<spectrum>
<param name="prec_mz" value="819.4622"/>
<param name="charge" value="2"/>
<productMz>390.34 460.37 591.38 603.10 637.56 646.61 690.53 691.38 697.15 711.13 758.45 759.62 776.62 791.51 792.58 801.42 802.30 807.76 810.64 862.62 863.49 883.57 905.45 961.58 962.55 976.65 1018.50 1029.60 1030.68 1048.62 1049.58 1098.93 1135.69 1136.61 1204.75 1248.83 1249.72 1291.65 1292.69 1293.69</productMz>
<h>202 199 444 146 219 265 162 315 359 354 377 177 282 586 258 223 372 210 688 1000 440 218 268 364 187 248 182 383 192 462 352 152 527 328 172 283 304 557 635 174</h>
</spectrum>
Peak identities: 390.34 (b3); 460.37 (y4); 591.38 (y5); 690.53 (y6); 776.62 (b7); 791.51 (y7); 792.58 (y7 M+1); 810.64 (precursor-H2O++); 862.62 (y8); 863.49 (y8 M+1); 961.58 (y9); 962.55 (y9 M+1); 1048.62 (y10); 1049.58 (y10 M+1); 1135.69 (y11); 1136.61 (y11 M+1); 1248.83 (y12); 1249.72 (b12)
Suggested sequence: YLILSSVATVMAELK - very strong
Molecular formula: C75H128N16O22S
Error: -0.7 ppm
Share of listed intensity explained: 53%
Backbone bonds with an ion: 10 of 14
Neutral mass: 1636.910 Da
Residues whose order the peaks leave open: Y1-I3, E13-K15

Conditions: Species listed for the study: Bathymodiolus thermophilus and Bathymodiolus azoricus. Experimental condition: material: gill tissue. Protease: trypsin. The fragment scans are low resolution (about ±0.5 m/z).